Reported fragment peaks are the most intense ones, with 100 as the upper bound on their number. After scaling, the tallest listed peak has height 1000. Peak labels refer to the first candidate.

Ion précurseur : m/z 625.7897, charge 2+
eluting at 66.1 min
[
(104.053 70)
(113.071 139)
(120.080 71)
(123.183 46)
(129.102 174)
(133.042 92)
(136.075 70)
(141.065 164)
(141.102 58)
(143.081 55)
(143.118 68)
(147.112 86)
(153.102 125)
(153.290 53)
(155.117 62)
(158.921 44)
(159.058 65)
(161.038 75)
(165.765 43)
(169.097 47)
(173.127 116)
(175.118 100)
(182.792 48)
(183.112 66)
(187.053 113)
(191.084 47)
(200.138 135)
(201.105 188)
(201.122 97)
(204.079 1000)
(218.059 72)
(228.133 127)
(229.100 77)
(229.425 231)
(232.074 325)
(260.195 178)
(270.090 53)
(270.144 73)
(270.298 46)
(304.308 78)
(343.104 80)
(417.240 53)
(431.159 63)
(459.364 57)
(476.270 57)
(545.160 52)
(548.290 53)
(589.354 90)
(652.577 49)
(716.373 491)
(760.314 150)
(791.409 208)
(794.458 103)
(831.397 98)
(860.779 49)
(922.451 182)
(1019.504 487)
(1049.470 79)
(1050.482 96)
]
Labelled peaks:
- y(1), 147.112
- y(2), 260.195
- y(4), 476.270
- y(5), 589.354
- y(7), 791.409
- y(8), 922.451
- y(9), 1019.504
- b(2), 232.074
- y(1)-H2O, 129.102
- a(1), 133.042
- a(2), 204.079
- PMSD internal, 431.159
- M immonium, 104.053
Putative peptide: C(cam)APMSDLTDLK (99%)
Mods: carbamidomethylation on C1; Chemical formula: C51H87N13O19S2; Precursor mass error: -2.7 ppm; Intensity explained: 41%; Backbone bonds with an ion: 7 of 10; Source protein: Proliferation marker protein Ki-67 (MKI67, P46013); Precursor neutral mass: 1249.565 Da; Order not fixed by the main ion series: C1-A2, S5-D6, T8-D9

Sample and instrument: Species: Homo sapiens. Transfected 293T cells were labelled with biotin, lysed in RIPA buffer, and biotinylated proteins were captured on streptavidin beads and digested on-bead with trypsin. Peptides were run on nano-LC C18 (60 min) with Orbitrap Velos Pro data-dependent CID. Sample details: strain: HEK293T; material: cells, streptavidin pull-down of biotinylated proteins; treatment: biotin; dose: 500 µM biotin; time: 0.5 h biotin labelling; medium: DMEM with 10% fetal bovine serum. Digestion enzyme: trypsin. Measured on LTQ Orbitrap Velos (HCD).